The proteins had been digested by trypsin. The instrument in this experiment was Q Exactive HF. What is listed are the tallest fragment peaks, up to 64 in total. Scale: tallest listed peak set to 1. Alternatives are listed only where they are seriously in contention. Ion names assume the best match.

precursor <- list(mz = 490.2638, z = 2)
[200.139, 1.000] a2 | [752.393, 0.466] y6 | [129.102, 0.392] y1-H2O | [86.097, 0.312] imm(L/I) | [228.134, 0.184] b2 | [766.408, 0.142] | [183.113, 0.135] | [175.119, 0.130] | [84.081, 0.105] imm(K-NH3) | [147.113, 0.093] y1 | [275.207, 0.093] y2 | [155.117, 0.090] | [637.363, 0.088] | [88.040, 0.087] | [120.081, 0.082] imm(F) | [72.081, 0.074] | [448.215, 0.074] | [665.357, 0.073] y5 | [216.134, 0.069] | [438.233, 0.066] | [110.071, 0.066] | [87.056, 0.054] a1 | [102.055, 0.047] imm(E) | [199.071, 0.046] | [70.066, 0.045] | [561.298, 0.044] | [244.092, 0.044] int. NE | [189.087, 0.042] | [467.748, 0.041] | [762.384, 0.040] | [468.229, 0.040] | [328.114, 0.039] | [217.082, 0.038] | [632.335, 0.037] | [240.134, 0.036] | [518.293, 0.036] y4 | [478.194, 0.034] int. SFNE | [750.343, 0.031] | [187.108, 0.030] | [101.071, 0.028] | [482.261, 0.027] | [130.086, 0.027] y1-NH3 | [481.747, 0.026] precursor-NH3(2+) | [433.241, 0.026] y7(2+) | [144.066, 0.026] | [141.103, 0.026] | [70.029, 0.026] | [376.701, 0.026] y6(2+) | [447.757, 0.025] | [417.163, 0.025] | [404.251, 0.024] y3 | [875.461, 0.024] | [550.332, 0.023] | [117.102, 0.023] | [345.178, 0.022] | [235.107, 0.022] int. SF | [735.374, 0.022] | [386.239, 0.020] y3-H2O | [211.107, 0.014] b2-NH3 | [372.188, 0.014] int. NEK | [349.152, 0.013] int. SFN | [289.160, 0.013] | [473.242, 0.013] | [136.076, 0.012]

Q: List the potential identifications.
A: NISFNEKK
Confidence: very high